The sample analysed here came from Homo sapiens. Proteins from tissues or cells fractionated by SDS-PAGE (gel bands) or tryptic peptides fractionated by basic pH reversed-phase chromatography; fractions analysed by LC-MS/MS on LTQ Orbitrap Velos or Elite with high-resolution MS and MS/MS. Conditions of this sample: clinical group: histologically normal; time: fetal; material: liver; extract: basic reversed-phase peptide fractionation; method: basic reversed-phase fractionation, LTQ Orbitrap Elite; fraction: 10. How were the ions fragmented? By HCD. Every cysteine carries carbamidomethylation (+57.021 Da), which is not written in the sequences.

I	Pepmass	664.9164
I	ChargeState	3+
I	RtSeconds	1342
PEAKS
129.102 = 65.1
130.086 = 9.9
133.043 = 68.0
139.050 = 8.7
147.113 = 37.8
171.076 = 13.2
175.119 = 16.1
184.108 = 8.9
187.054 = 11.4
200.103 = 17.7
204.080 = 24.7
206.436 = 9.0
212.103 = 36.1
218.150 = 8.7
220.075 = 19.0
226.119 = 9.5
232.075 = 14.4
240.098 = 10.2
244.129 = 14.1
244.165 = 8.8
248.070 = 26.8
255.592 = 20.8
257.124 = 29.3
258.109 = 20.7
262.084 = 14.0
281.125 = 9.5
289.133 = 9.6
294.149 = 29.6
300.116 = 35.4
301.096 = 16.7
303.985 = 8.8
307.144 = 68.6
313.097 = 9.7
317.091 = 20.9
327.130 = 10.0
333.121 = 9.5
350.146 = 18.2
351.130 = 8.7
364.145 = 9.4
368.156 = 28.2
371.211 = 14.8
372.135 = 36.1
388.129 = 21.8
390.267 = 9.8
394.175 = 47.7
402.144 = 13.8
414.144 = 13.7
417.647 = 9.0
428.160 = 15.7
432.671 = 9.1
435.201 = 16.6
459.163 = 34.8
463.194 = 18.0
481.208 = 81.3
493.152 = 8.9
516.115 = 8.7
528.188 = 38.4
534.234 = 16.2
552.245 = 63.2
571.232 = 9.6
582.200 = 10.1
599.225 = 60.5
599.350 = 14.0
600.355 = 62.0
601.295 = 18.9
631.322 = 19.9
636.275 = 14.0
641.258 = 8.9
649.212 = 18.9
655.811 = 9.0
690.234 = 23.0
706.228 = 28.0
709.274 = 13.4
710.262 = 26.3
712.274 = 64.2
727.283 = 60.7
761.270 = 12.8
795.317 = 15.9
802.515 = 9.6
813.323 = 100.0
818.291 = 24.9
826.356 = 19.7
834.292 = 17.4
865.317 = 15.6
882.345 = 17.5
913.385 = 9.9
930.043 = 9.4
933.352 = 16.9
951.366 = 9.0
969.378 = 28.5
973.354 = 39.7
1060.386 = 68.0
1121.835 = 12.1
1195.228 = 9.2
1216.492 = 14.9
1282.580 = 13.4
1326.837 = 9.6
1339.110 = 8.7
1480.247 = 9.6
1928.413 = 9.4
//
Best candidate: [Acetyl]-NCSCAAAGVSCTCASSCK
Probability correct: 99%
Competing matches: n/a
Modifications: acetylation on the N-terminus; Calculated mass: 1991.7264 Da; Mass error: +0.5 ppm; Matched intensity: 41%; Bonds covered: 13 of 17; Protein: Metallothionein-1G (MT1G, P13640); Location: 4-21; Residues whose order the peaks leave open: N1-C2, C4-A6, A7-G8
Identified fragments:
y1 147.113
y2 307.144
y3 394.175
y4 481.208
y5 552.245
y6 712.274
y7 813.323
y8 973.354
y9 1060.386
y15++ 795.317
b2 317.091
b6 706.228
b8 834.292
b9 933.352
y1-H2O 129.102
y1-NH3 130.086
y2-H2O 289.133
y4-H2O 463.194
y5-H2O 534.234
y10-H2O++ 571.232
internal AAG 200.103
internal GVS-H2O 226.119
internal GVS 244.129
internal TCA 333.121
internal CTCA 493.152
imm(C(cam)) 133.043